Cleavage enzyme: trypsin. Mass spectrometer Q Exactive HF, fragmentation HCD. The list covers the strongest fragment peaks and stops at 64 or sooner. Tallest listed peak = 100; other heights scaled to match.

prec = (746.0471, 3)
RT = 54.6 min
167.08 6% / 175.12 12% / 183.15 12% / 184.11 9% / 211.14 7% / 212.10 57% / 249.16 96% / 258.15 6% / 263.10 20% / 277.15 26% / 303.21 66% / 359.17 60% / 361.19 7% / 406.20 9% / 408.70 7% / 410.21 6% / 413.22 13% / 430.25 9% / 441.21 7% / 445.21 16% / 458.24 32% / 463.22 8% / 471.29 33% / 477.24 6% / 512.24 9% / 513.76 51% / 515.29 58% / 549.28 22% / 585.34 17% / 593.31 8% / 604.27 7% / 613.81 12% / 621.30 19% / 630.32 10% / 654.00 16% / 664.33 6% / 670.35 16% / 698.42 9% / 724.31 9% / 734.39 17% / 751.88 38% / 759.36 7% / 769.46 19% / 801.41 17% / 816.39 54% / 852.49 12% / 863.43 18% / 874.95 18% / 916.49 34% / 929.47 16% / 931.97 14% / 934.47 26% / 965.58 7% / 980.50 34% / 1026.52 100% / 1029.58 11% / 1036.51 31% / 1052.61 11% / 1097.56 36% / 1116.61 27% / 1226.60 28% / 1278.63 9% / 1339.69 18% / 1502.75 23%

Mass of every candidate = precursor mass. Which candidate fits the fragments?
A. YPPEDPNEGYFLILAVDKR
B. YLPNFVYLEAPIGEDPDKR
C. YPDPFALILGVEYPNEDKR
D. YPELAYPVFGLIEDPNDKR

B, i.e. YLPNFVYLEAPIGEDPDKR.

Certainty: confident, 99%
What each peak is: y1 at 175.12, y2 at 303.21, y4 at 515.29, y4++ at 258.15, y5 at 630.32, y6 at 759.36, y7 at 816.39, y7++ at 408.70, y8 at 929.47, y9 at 1026.52, y9++ at 513.76, y10 at 1097.56, y10++ at 549.28, y11 at 1226.60, y11++ at 613.81, y12 at 1339.69, y12++ at 670.35, y13 at 1502.75, y13++ at 751.88, y14++ at 801.41, y15++ at 874.95, y16++ at 931.97, y17++ at 980.50, y17+++ at 654.00, b2 at 277.15, b6 at 734.39, a2 at 249.16, LP-CO internal at 183.15, PN-CO internal at 184.11, LP internal at 211.14, PN internal at 212.10, PNF internal at 359.17, NFV internal at 361.19, YLE internal at 406.20, FVY internal at 410.21, PNFV internal at 458.24, YLEA internal at 477.24, PIGED internal at 512.24, PNFVY internal at 621.30